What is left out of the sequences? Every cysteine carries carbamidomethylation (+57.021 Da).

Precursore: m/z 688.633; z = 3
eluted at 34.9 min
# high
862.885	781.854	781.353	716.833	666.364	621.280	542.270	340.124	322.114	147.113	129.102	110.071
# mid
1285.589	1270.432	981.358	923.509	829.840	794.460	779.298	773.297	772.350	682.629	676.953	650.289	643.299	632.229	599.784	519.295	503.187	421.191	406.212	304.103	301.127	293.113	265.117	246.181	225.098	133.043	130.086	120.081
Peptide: DSHYEFSDCEKFLCVK 99%
Modified residues: only the fixed ones | Matched intensity: 97% | Backbone bonds with an ion: 15 of 15 | Stretches of unproven order: none
Ion assignments:
imm(H): 110.071
imm(F): 120.081
y1-H2O: 129.102
y1-NH3: 130.086
imm(C(cam)): 133.043
y1: 147.113
internal SH: 225.098
y2: 246.181
internal YE-CO: 265.117
internal YE: 293.113
internal HY: 301.127
b3-H2O: 322.114
b3: 340.124
y3: 406.212
internal FLC: 421.191
b4: 503.187
y4: 519.295
y8++: 542.270
y9++: 599.784
y14+++: 621.280
b5: 632.229
y10++: 643.299
y15+++: 650.289
y5: 666.364
precursor-H2O+++: 682.629
y11++: 716.833
y12-H2O++: 772.350
b12++: 773.297
b6: 779.298
y12++: 781.353
y12++ isotope: 781.854
y6: 794.460
b13++: 829.840
y13++: 862.885
y7: 923.509
b8: 981.358
b10: 1270.432
y10: 1285.589

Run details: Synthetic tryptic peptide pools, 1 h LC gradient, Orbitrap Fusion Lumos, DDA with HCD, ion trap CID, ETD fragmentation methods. Conditions of this sample: run type: standard; material: synthetic tryptic peptide pool. Fragmentation was done with HCD. No biological sample was used; the peptides were synthesised.